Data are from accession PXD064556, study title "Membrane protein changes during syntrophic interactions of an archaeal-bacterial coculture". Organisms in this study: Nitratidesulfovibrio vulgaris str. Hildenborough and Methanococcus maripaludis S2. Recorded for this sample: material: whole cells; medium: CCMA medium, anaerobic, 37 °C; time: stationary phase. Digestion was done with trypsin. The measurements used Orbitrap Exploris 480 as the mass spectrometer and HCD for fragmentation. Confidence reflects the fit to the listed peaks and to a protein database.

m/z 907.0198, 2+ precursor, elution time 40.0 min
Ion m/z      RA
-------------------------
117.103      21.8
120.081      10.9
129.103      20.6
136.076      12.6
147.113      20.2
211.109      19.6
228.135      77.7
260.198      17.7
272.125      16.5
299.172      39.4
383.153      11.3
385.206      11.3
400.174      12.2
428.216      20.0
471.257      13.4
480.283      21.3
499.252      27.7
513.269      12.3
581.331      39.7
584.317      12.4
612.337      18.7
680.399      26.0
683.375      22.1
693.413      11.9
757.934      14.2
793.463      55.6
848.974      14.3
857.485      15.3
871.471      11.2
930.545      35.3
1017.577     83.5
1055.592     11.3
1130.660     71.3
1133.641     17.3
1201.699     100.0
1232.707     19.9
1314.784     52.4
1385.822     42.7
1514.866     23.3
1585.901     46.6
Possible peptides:
  VQAEALALSHLVTGYLK | confident, 99%
Theoretical neutral mass: 1812.0145 Da
Explained intensity: 85%
Bond coverage: 14 of 16
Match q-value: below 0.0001
Species: Nitratidesulfovibrio vulgaris
Neutral mass: 1812.025 Da
Stretches of unproven order: H10-L11, G14-Y15
Peaks accounted for:
ion	m/z
y11	1201.699
y9	1017.577
b2	228.135
y10	1130.660
y12	1314.784
y15	1585.901
y13	1385.822
y5	581.331
b3	299.172
y8	930.545
b5	499.252
y6	680.399
y14	1514.866
b7	683.375
y4	480.283
y1-H2O	129.103
y1	147.113
b4	428.216
b12	1232.707
b2-NH3	211.109
b6	612.337
y2	260.198
b11	1133.641
int. AEA	272.125
y16++	857.485
y16-NH3++	848.974
y14++	757.934
a5	471.257
imm Y	136.076
y13++	693.413